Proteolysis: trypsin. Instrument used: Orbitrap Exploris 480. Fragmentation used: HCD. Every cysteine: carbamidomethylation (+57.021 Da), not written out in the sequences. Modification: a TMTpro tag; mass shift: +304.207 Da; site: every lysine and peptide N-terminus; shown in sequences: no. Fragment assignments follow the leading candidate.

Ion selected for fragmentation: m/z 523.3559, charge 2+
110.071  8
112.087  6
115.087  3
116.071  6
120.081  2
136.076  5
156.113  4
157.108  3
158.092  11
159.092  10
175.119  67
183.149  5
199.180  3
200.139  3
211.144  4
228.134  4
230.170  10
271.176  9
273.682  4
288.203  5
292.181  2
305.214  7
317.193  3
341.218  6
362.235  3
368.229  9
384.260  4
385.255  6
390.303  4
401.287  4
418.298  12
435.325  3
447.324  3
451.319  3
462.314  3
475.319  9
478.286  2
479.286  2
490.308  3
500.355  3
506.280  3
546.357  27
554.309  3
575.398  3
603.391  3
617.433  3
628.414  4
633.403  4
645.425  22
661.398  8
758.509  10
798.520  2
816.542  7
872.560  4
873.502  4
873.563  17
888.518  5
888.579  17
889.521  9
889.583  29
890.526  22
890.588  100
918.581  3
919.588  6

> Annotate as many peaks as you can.
175.119 [y1] | 546.357 [b3] | 645.425 [b4] | 418.298 [b1] | 158.092 [y1-NH3] | 758.509 [b5] | 475.319 [b2] | 271.176 [y2-NH3] | 305.214 [whole tag] | 341.218 [GAVI internal] | 112.087 [immonium R-NH3] | 288.203 [y2] | 228.134 [GAV internal] | 390.303 [a1] | 401.287 [y3] | 628.414 [y6] | 384.260 [y3-NH3] | 617.433 [a4] | 500.355 [y4] | 447.324 [a2] | 157.108 [y1-H2O]

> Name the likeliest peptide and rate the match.
LGAVILR (very high)

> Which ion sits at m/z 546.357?
Assignment for m/z 546.357: b3, i.e. the first 3 residues (LGA), charge 1+.

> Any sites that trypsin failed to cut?
None were missed.

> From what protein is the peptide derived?
Polycystin-1 (PKD1, P98161), residues 4101 to 4107.

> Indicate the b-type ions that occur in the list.
b1, b2, b3, b4 and b5.